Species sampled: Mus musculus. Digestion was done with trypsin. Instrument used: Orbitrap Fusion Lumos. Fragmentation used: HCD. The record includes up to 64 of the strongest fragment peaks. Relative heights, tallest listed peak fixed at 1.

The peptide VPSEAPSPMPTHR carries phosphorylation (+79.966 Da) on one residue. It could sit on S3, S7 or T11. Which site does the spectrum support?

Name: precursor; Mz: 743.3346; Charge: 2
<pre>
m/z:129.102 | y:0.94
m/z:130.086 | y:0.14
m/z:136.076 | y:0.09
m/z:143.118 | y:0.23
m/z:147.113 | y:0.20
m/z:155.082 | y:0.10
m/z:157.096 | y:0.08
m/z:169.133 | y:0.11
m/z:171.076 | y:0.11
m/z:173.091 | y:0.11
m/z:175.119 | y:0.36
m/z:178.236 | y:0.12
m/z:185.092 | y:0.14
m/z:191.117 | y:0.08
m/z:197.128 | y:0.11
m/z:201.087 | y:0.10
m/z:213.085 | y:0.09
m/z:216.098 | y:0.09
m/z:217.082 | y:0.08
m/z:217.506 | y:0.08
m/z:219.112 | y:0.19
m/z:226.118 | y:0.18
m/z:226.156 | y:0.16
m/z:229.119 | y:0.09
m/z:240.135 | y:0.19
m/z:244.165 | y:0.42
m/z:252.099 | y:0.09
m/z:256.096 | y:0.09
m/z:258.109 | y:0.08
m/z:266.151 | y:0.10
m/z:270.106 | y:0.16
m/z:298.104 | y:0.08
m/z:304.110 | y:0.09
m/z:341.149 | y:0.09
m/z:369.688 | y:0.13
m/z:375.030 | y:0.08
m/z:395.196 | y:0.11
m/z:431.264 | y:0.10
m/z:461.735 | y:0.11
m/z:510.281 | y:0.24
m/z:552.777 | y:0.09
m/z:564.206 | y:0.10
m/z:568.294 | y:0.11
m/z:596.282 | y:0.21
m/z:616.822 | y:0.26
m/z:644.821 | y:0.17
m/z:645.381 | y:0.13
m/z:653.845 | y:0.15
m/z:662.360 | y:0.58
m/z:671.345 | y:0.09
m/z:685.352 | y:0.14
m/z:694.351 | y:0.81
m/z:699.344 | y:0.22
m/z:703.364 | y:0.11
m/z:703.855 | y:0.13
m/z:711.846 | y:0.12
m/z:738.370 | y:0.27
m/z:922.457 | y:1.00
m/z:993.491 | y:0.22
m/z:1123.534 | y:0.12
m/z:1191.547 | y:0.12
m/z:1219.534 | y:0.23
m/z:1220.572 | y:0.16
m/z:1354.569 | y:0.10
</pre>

Evidence: y(8)²⁺ at 461.735, y(8) at 922.457 and y(9) at 993.491. Fits S3. Does not fit S7. Compatible with y(4) at 510.281, y(6) at 738.370 and y(8) at 922.457: S3. Not compatible: T11. VPS[Phospho]EAPSPMPTHR, with S3 as the site.

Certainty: confident
Peak labels: y(1) (175.119); y(4) (510.281); y(6) (738.370); y(6)²⁺ (369.688); y(8) (922.457); y(8)²⁺ (461.735); y(9) (993.491); b(2) (197.128); b(5) (564.206); y(11)-H3PO4 (1191.547); y(11)-H3PO4²⁺ (596.282); b(3)-H3PO4 (266.151); b(4)-H3PO4 (395.196); a(2) (169.133); p-H3PO4²⁺ (694.351)